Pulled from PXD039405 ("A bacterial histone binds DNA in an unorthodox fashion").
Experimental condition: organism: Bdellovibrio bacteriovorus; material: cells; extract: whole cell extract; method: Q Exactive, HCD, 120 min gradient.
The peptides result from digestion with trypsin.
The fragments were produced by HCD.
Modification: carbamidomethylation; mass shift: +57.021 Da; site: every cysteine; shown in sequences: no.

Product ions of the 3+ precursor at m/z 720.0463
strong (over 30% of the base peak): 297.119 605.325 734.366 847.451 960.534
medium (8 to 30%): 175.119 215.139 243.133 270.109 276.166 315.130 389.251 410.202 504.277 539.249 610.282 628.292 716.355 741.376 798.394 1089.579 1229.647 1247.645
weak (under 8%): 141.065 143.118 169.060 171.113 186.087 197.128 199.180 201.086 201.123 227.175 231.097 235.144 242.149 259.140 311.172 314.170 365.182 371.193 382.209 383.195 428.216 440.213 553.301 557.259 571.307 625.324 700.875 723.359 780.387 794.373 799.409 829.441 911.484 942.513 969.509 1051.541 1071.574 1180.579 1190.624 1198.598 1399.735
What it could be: {"EGQLEAIGLGTELLETDLTR": "confident, 99%"}
Mods: none | Chemical formula: C92H156N24O35 | Share of listed intensity explained: 88% | Bond coverage: 17 of 19 | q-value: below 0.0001 | Precursor neutral mass: 2157.117 Da
Matched peaks: 143.118 = internal IG-CO, 169.060 = b2-H2O, 171.113 = internal IG, 175.119 = y1, 186.087 = internal GQ, 197.128 = internal LT-H2O, 199.180 = internal LL-CO, 201.086 = internal EA, 215.139 = internal LT, 227.175 = internal LL, 231.097 = internal TE, 242.149 = internal QL, 243.133 = internal LE, 259.140 = y2-NH3, 276.166 = y2, 297.119 = b3-H2O, 314.170 = internal LEA, 315.130 = b3, 371.193 = internal QLE, 389.251 = y3, 410.202 = b4-H2O, 428.216 = b4, 504.277 = y4, 539.249 = b5-H2O, 557.259 = b5, 605.325 = y5, 610.282 = b6-H2O, 628.292 = b6, 716.355 = y6-H2O, 734.366 = y6, 741.376 = b7, 780.387 = b8-H2O, 798.394 = b8, 829.441 = y7-H2O, 847.451 = y7, 911.484 = b9, 960.534 = y8, 1051.541 = b11-H2O, 1071.574 = y9-H2O, 1089.579 = y9, 1180.579 = b12-H2O, 1190.624 = y10, 1198.598 = b12, 1247.645 = y11, 1399.735 = y13-H2O